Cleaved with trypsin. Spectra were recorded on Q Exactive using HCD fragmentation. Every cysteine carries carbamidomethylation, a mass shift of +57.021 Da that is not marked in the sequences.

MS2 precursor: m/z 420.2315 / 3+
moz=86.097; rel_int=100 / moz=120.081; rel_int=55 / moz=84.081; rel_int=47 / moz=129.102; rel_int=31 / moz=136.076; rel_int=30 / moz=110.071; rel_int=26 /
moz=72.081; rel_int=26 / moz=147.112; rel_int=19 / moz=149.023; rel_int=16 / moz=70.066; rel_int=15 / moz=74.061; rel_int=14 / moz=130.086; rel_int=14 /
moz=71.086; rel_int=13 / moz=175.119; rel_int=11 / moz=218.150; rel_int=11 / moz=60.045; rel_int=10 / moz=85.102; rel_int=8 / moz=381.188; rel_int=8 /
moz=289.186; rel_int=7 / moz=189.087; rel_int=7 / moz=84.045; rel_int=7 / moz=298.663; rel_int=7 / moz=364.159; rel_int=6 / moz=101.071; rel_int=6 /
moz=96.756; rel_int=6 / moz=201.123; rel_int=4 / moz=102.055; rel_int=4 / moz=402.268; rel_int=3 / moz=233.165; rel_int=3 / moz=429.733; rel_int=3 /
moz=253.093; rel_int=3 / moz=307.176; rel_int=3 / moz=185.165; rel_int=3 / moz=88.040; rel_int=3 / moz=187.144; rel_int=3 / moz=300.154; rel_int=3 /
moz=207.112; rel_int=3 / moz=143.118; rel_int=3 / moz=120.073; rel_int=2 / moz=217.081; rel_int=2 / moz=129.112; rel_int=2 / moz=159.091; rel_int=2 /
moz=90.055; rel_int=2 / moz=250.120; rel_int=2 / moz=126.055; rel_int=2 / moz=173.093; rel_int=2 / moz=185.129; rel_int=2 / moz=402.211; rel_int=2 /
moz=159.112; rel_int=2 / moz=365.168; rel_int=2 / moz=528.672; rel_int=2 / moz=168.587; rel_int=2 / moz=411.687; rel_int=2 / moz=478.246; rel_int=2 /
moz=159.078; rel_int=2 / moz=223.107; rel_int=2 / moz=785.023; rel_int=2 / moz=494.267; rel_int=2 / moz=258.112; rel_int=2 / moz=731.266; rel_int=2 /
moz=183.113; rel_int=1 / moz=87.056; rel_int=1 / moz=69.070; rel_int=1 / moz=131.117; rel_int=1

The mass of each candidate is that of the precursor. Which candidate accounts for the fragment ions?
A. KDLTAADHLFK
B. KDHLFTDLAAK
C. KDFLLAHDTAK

Choose B, KDHLFTDLAAK. Matches among the b and y ions: 2 for A, 7 for B and 3 for C.

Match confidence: 99%
Interpreted peaks: y1+ (147.11) | y1++ (74.06) | y2+ (218.15) | y3+ (289.19) | y4+ (402.27) | b3+ (381.19) | b4+ (494.27) | y1-H2O+ (129.10) | y1-NH3+ (130.09) | y2-NH3+ (201.12) | b3-NH3+ (364.16) | int. LA (185.13) | int. TD-CO (189.09) | int. TD (217.08) | int. DH (253.09) | int. DLA (300.15) | imm. K-NH3 (84.08) | imm. L/I (86.10) | imm. D (88.04) | imm. H (110.07) | imm. F (120.08)